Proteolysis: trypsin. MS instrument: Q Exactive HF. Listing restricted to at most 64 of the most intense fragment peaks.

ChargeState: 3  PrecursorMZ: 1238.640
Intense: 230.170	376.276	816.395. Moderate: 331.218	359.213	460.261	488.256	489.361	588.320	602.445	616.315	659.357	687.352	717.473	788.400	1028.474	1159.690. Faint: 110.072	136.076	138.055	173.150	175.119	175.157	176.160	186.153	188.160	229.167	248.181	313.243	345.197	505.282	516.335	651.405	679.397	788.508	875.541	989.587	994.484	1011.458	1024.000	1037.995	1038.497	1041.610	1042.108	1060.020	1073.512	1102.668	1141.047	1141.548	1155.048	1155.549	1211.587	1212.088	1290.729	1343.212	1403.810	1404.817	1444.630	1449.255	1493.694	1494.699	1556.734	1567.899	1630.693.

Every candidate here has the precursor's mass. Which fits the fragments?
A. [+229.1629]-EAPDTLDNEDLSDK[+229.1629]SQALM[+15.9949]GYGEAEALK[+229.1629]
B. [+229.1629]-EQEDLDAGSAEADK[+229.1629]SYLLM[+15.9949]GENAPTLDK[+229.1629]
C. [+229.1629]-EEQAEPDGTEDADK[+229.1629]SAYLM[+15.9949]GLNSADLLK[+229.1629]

It's C: [+229.1629]-EEQAEPDGTEDADK[+229.1629]SAYLM[+15.9949]GLNSADLLK[+229.1629]. Compare the matched b and y ions: 3 for A, 4 for B and 16 for C.

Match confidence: strong
Fragment ions: 376.276 (y1), 489.361 (y2), 602.445 (y3), 717.473 (y4), 788.508 (y5), 875.541 (y6), 989.587 (y7), 1102.668 (y8), 1159.690 (y9), 359.213 (b1), 488.256 (b2), 616.315 (b3), 687.352 (b4), 816.395 (b5), 1028.474 (b7), 1556.734 (b25++), 331.218 (a1), 460.261 (a2), 588.320 (a3), 659.357 (a4), 788.400 (a5), 516.335 (internal-K[+229.1629]SA), 679.397 (internal-K[+229.1629]SAY), 136.076 (immonium Y), 230.170 (intact tag)